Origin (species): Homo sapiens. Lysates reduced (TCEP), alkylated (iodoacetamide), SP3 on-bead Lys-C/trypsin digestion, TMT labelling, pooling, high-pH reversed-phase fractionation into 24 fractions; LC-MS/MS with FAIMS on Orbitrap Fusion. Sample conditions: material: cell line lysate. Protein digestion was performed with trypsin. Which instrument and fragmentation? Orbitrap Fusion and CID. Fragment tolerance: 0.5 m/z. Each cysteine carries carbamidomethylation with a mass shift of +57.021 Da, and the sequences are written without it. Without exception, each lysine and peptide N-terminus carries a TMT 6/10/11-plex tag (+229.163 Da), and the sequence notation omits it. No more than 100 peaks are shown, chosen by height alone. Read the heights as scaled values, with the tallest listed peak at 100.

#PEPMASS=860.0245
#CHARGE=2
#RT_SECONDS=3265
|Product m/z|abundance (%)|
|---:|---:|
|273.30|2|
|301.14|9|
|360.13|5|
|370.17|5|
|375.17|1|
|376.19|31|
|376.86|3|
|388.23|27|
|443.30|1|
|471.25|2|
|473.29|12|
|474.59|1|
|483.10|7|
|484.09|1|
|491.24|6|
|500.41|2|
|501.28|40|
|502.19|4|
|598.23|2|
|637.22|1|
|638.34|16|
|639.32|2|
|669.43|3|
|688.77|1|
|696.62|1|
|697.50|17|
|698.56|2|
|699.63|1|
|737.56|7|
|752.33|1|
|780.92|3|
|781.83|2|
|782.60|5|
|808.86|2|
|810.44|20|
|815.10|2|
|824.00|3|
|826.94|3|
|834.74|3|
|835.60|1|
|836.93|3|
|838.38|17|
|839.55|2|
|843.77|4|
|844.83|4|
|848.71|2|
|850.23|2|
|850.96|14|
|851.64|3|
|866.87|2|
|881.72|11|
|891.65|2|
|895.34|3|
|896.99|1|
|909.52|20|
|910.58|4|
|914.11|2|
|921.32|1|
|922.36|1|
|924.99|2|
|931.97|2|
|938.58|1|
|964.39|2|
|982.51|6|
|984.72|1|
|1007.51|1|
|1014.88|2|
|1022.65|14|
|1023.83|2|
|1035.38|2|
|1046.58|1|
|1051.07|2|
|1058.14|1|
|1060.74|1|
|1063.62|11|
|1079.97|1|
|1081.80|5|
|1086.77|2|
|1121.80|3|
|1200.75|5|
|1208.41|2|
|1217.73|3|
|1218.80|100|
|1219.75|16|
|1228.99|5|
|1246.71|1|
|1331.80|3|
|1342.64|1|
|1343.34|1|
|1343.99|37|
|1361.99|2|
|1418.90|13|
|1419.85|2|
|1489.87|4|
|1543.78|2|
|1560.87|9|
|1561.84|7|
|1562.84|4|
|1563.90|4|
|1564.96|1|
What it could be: {"ASLPVIATVFDK": "99%"}
Mods: only the fixed ones
Chemical formula: C75[13C]8H137N15[15N]2O21
Calculated monoisotopic mass: 1718.0384 Da
Precursor mass error: -2.3 ppm
Intensity explained: 78%
Backbone bonds with an ion: 11 of 11
From protein: Regulator of MON1-CCZ1 complex (RMC1, Q96DM3)
Protein positions: 404-415
Species: Homo sapiens
Residues the ladder does not order: none
Annotation:
273.30: a1
301.14: b1
360.13: a2
370.17: b2-H2O
376.19: y1
388.23: b2
473.29: a3 or y2-H2O
491.24: y2
501.28: b3
502.19: b3 M+1
598.23: b4
638.34: y3
639.32: y3 M+1
669.43: a5
697.50: b5
698.56: b5 M+1
737.56: y4
782.60: a6
810.44: b6
838.38: y5
839.55: y5 M+1
850.96: prec-H2O++
881.72: b7
909.52: y6
910.58: y6 M+1
982.51: b8
1022.65: y7
1023.83: y7 M+1
1063.62: b9-H2O
1081.80: b9
1121.80: y8
1218.80: y9
1219.75: y9 M+1
1228.99: b10
1331.80: y10
1343.99: b11
1418.90: y11
1419.85: y11 M+1